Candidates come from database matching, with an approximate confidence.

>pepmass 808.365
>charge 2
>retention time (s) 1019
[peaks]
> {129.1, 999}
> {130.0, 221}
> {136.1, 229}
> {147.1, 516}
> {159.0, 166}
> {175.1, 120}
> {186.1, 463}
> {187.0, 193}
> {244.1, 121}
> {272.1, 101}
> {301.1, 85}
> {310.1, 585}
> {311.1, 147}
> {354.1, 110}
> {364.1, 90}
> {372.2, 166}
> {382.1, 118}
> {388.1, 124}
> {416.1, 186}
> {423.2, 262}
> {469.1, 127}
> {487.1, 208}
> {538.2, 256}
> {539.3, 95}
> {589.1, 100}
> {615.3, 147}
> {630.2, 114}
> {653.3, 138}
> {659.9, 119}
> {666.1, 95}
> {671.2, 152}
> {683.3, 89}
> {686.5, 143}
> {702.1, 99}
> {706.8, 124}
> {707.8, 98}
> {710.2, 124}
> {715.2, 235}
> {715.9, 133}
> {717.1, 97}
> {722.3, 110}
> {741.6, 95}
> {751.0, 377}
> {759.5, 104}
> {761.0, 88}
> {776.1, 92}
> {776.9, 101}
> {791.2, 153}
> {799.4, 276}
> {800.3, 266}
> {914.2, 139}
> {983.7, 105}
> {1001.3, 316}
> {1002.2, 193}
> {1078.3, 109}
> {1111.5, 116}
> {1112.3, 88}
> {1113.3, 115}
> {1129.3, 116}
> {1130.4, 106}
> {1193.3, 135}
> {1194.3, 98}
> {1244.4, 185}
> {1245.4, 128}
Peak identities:
y1-H2O: 129.1
imm. Y: 136.1
y1: 147.1
a2: 159.0
b2: 187.0
b3: 244.1
y2: 310.1
b4-H2O: 354.1
b4: 372.2
y3: 423.2
b5-H2O: 469.1
b5: 487.1
y4: 538.2
y4 13C: 539.3
b6: 615.3
y5: 653.3
b7: 702.1
y12^2: 715.2
y13^2: 751.0
precursor-H2O^2: 799.4
y6: 800.3
y7: 914.2
y8: 1001.3
y8 13C: 1002.2
b10: 1078.3
y9: 1129.3
b11: 1193.3
b11 13C: 1194.3
y10: 1244.4
y10 13C: 1245.4
Proposed peptide: DAGKDQSNFDDIYK
Posterior probability: 99%
Runners-up: n/a
Mods: none
Elemental formula: C69H102N18O27
Calculated mass: 1614.7162 Da
Explained intensity: 62%
Backbone bonds with an ion: 13 of 13
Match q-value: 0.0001
Neutral mass: 1614.715 Da
Order not shown by the fragments: none

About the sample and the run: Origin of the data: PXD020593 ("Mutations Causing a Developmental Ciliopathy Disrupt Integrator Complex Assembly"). The study's record names Drosophila melanogaster and Homo sapiens. Sample conditions: strain: S2. Protein cleavage by trypsin. Instrument of acquisition: Orbitrap Fusion. Fragment tolerance: 0.5 m/z.